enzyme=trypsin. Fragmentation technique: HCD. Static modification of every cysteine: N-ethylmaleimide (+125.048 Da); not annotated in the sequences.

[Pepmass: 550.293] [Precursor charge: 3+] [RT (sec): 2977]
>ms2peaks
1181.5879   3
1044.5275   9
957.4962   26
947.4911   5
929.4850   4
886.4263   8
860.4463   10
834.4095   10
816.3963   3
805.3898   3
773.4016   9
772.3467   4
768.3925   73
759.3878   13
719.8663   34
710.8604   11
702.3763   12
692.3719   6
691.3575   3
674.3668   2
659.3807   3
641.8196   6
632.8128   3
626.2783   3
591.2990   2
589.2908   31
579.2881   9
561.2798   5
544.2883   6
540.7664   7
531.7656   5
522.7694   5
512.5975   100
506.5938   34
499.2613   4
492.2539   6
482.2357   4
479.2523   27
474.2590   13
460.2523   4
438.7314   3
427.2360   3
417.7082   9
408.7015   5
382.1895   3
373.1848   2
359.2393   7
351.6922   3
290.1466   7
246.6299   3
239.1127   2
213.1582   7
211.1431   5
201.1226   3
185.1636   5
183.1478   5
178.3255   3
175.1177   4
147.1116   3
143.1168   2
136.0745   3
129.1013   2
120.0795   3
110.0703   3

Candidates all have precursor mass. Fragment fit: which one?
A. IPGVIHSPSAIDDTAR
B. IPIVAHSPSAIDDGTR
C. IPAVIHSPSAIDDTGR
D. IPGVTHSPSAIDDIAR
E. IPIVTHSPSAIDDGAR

IPGVTHSPSAIDDIAR, candidate D. The b and y ion matches total 6 for A, 6 for B, 6 for C, 20 for D and 4 for E.

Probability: 99%
Identified fragments: imm. H 110.0703, y1 175.1177, a2 183.1478, int(VT) 201.1226, b2 211.1431, int(TH) 239.1127, y6^2+ 351.6922, y3 359.2393, b9^2+ 438.7314, y9^2+ 479.2523, int(PGVTH) 492.2539, y15^3+ 512.5975, y10^2+ 522.7694, prec-18^3+ 544.2883, int(PGVTHS) 579.2881, y5 589.2908, y11^2+ 591.2990, y12-18^2+ 632.8128, y12^2+ 641.8196, b7-18 674.3668, y13^2+ 691.3575, b7 692.3719, y6 702.3763, y14-18^2+ 710.8604, y14^2+ 719.8663, y15-18^2+ 759.3878, y15^2+ 768.3925, y8 860.4463, b10-18 929.4850, b10 947.4911, y9 957.4962, y10 1044.5275, y11 1181.5879